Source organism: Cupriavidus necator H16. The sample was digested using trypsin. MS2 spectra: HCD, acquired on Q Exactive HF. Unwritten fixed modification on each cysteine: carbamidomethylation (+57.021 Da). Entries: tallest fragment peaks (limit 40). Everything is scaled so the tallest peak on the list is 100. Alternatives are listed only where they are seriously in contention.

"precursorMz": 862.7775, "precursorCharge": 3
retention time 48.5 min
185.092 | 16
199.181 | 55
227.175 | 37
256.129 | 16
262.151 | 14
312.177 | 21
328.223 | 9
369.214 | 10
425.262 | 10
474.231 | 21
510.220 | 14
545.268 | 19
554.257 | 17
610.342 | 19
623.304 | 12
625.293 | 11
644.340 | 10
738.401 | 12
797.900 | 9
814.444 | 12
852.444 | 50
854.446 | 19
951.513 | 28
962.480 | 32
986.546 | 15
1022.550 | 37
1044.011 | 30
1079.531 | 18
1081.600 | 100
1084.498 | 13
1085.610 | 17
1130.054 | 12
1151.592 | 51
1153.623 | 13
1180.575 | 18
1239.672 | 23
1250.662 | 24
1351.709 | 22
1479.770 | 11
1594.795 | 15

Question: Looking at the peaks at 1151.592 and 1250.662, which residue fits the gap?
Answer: The gap is 99.070, which matches valine (V), residue mass 99.068.

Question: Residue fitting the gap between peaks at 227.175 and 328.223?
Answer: Delta = 101.048; match: threonine (T) (residue mass 101.048).

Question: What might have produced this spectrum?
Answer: {"ILTTAYSELDQTVEAVNQGQIHR": 0.99}

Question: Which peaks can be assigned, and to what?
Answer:
ion	m/z
y2+	312.18
y3+	425.26
y5+	610.34
y6+	738.40
y7+	852.44
y8+	951.51
y9+	1022.55
y10+	1151.59
y11+	1250.66
y12+	1351.71
y13+	1479.77
y14+	1594.80
y14++	797.90
y15++	854.45
y17++	962.48
y18++	1044.01
y19++	1079.53
y20++	1130.05
y21++	1180.58
b2+	227.18
b3+	328.22
a2+	199.18

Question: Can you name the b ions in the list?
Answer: b2 and b3.

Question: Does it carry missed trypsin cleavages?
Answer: Missed sites: 0.

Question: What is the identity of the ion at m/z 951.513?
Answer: m/z 951.513 is identified as y8+, representing the last 8 residues (VNQGQIHR), charge 1+.